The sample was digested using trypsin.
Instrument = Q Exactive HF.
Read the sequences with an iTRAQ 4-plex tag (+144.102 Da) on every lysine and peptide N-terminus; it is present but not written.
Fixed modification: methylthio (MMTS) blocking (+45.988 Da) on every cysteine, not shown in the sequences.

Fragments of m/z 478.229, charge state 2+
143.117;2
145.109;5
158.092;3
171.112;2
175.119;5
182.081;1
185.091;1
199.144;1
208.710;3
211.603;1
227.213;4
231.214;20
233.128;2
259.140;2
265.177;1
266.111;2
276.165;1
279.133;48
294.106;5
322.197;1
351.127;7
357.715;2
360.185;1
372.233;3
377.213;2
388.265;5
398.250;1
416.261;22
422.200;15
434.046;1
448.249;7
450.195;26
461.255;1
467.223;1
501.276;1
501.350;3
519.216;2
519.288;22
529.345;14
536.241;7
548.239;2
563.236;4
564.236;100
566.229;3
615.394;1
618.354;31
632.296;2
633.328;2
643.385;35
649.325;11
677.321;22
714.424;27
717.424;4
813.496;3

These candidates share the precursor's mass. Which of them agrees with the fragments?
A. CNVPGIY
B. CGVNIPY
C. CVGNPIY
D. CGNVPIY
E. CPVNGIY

Select B (CGVNIPY). Matched ions (b and y): 2 for A, 7 for B, 4 for C, 4 for D and 2 for E.

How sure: 95%
Fragment matches: 145.109 (tag ion), 182.081 (y(1)), 266.111 (a(1)), 279.133 (y(2)), 294.106 (b(1)), 351.127 (b(2)), 422.200 (a(3)), 450.195 (b(3)), 536.241 (a(4)), 564.236 (b(4)), 649.325 (a(5)), 677.321 (b(5))